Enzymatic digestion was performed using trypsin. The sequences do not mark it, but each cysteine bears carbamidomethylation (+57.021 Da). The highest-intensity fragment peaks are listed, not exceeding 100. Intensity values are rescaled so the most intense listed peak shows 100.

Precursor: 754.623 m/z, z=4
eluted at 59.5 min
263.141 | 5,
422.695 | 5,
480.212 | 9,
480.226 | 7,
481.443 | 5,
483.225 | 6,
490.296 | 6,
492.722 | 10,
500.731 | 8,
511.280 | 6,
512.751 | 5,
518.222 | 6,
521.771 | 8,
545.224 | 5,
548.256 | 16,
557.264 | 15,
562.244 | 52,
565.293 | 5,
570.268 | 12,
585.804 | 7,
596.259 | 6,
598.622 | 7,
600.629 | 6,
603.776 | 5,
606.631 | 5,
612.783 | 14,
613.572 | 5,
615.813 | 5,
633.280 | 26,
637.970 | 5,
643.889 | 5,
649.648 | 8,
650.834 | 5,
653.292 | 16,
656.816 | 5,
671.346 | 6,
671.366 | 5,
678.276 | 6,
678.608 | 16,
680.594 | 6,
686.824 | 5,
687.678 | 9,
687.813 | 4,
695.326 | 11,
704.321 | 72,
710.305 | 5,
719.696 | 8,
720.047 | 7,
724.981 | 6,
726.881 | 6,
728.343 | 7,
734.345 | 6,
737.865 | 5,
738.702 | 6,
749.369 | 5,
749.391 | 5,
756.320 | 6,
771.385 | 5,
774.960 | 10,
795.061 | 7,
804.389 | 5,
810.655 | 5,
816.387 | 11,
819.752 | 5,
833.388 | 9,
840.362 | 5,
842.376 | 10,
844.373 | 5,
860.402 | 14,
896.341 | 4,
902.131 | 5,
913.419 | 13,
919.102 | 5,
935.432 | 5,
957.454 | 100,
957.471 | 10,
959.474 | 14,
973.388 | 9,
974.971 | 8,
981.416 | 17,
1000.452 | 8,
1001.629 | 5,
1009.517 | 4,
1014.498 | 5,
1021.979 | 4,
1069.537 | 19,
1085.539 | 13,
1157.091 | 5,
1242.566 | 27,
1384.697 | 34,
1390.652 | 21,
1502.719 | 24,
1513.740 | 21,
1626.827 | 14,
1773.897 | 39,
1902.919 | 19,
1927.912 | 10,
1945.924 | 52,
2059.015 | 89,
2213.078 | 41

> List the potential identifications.
MTHISTGGGASLEFLEGKELPGVAAANDKD
Assignment confidence: high, 99%

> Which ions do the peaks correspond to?
562.244,y5
633.280,y6
704.321,y7
860.402,y9
957.471,y10
1384.697,y14
1513.740,y15
1626.827,y16
1773.897,y17
1902.919,y18
570.268,b5
728.343,b7
842.376,b9
913.419,b10
1000.452,b11
500.731,b11++
557.264,b12++
1242.566,b13
695.326,b14++
1502.719,b15
816.387,b16++
1945.924,b19
2059.015,b20
2213.078,b22
771.385,b23+++
795.061,b24+++
545.224,y5-NH3
548.256,b12-H2O++
612.783,b13-H2O++
1927.912,b19-H2O
1069.537,b21-H2O++

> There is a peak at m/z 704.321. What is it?
The peak at m/z 704.321 belongs to y7, i.e. the last 7 residues (AAANDKD), charge 1+.

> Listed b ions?
b5, b7, b9, b10, b11, b12, b13, b14, b15, b16, b19, b20, b22, b23 and b24.

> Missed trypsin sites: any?
The chain stayed uncut after K18 and K29, which makes 2.